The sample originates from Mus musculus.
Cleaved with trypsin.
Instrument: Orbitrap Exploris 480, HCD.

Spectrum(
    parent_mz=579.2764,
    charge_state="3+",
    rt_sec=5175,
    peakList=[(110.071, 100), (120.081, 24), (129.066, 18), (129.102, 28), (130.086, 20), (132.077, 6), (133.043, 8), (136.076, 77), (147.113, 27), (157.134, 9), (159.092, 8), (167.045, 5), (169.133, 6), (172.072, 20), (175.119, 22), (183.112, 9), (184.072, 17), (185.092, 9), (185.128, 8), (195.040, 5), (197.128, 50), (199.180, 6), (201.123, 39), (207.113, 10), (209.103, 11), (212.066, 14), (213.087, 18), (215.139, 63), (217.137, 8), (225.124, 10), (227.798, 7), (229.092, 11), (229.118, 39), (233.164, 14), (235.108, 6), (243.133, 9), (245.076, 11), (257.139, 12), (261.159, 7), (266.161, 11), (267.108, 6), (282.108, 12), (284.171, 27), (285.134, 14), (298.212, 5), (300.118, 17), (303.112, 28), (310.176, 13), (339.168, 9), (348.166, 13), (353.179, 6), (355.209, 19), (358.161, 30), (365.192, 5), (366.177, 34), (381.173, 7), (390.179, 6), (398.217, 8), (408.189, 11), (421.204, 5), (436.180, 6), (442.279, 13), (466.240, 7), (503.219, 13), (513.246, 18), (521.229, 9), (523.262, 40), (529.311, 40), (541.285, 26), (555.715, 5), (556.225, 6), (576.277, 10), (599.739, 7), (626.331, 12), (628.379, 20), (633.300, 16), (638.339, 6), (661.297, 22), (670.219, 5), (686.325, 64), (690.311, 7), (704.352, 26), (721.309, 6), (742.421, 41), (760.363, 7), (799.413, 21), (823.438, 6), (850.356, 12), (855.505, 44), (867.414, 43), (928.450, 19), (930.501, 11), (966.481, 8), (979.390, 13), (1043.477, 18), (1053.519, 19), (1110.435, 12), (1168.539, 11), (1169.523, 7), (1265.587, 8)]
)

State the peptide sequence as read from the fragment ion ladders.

Neutral mass 1734.807 Da (precursor m/z 579.2764, 3+).

Take water plus a proton (19.018) as the start and read the y series from the C-terminus:
y1 147.113: +128.095 = K
y2 284.171: +137.058 = H
y3 355.209: +71.038 = A
y4 541.285: +186.076 = W
y5 704.352: +163.067 = Y
y6 867.414: +163.062 = Y
y7 966.481: +99.067 = V
y8 1053.519: +87.038 = S
y9 1168.539: +115.020 = D
y10 1265.587: +97.048 = P
MH+ minus the last y ion: 470.23 = a gap (residues unknown)

The steps fix [470.23]PDSVYYWAHK, where a mass stands for residues that they leave open.

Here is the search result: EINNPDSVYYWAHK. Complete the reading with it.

Gap 470.23 -> EINN (470.213)
Its calculated mass is 1734.800 Da, and the precursor gives 1734.807.

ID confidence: very high, 99%
Annotated peaks: 147.113 = y(1) +K, 284.171 = y(2) +H, 355.209 = y(3) +A, 541.285 = y(4) +W, 704.352 = y(5) +Y, 867.414 = y(6) +Y, 966.481 = y(7) +V, 1053.519 = y(8) +S, 1168.539 = y(9) +D, 1265.587 = y(10) +P, 633.300 = y(10)^2+, 243.133 = b(2) +EI, 129.102 = y(1)-18, 130.086 = y(1)-17, 266.161 = y(2)-18, 225.124 = b(2)-18, 339.168 = b(3)-18, 215.139 = a(2), 282.108 = int. PDS-18, 300.118 = int. PDS, 110.071 = imm(H), 136.076 = imm(Y), 159.092 = imm(W)
Probably co-isolated: DLHFLMEC(+57.02)NHEYK/3 at m/z 579.26, with 229.118 = b(2), 310.176 = y(2), 366.177 = b(3), 513.246 = b(4), 576.277 = y(4), 626.331 = b(5), 979.390 = y(7), 1110.435 = y(8)